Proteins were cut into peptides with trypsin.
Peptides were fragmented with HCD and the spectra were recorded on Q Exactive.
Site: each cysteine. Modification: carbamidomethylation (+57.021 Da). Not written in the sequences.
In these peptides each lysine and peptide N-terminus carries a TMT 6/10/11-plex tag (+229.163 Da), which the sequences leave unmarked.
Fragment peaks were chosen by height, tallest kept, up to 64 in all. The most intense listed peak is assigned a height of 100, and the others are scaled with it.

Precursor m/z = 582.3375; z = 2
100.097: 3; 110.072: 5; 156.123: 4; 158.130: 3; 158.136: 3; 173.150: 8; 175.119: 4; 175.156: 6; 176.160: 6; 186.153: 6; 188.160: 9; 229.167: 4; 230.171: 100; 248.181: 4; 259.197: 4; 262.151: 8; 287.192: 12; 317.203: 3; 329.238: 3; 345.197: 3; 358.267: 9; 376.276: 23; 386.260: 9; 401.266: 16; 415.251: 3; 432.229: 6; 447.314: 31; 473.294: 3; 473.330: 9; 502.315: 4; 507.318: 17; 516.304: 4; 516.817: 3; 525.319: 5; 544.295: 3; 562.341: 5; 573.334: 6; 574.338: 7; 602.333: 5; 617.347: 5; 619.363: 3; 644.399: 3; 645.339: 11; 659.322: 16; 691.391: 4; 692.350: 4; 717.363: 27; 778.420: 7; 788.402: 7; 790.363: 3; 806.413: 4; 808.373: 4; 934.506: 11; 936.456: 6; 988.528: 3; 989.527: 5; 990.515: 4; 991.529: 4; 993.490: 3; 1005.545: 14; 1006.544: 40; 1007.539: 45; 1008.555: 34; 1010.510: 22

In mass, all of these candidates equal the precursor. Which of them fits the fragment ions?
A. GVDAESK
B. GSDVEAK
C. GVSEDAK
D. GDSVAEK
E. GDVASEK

It is C, GVSEDAK.

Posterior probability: 99%
Annotated peaks: 230.171 (whole tag); 259.197 (a1); 287.192 (b1); 358.267 (a2); 376.276 (y1); 386.260 (b2); 447.314 (y2); 473.294 (b3); 562.341 (y3); 573.334 (parent-H2O 2+); 574.338 (a4); 602.333 (b4); 691.391 (y4); 717.363 (b5); 778.420 (y5); 788.402 (b6)